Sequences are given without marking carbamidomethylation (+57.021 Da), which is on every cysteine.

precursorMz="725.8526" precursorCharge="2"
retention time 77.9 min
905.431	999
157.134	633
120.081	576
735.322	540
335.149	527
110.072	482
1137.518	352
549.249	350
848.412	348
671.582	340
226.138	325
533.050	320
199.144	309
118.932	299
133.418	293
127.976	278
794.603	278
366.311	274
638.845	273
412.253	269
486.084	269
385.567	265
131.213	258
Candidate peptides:
- ALETMGLWVDCR (prob. 0.90)
Elemental formula: C62H99N17O19S2
Theoretical neutral mass: 1449.6745 Da
Bonds covered: 6 of 11
Organism: Homo sapiens
Precursor neutral mass: 1449.691 Da
Order not fixed by the main ion series: A1-E3, T4-M5, V9-D10, C11-R12
Peak labels: a2 at 157.134, y2 at 335.149, y4 at 549.249, y5 at 735.322, y6 at 848.412, y7 at 905.431, y9 at 1137.518

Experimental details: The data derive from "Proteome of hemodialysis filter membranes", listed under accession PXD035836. The sample was sourced from Homo sapiens. Proteins adsorbed to used hemodialysis filter membranes from end-stage renal disease patients were eluted with a chaotropic buffer and characterised by shotgun proteomics to define a core membrane-bound proteome. The design covers inter-patient variability (one dialyzer per patient, helixone versus standard polysulfone membranes) and intra-patient stability (four dialyzers of one patient over 10 days). Conditions of this sample: material: hemodialysis membrane eluate; clinical group: end stage renal disease; treatment: hemodialysis; extract: chaotropic buffer elution; time: day 9; method: Orbitrap Exploris 480 with FAIMS. Proteins were proteolysed with trypsin. Acquired with HCD fragmentation.